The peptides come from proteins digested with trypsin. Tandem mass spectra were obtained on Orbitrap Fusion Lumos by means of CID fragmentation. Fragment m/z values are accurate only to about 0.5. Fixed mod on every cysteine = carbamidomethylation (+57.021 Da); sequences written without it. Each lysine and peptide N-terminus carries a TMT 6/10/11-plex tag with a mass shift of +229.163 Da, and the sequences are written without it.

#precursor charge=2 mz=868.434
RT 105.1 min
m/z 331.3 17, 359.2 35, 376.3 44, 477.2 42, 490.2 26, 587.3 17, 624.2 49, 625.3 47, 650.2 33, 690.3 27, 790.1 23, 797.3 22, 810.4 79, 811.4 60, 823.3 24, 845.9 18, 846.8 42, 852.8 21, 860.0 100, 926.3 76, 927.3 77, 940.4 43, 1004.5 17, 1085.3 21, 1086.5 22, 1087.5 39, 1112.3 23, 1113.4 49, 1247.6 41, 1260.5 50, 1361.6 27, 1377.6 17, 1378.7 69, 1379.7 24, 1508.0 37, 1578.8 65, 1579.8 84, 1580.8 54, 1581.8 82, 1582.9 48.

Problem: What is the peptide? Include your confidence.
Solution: EMCFEWFTK
Match confidence: 0.99
Competing matches: none

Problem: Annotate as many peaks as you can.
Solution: 331.3 is a1 | 359.2 is b1 | 376.3 is y1 | 477.2 is y2 | 490.2 is b2 | 624.2 is y3 or y7++ | 650.2 is b3 | 797.3 is b4 | 810.4 is y4 | 926.3 is b5 | 1086.5 is y6 | 1112.3 is b6 | 1377.6 is y8

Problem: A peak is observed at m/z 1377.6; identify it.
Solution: The annotation at m/z 1377.6 is y8, which stands for the last 8 residues (MCFEWFTK), charge 1+.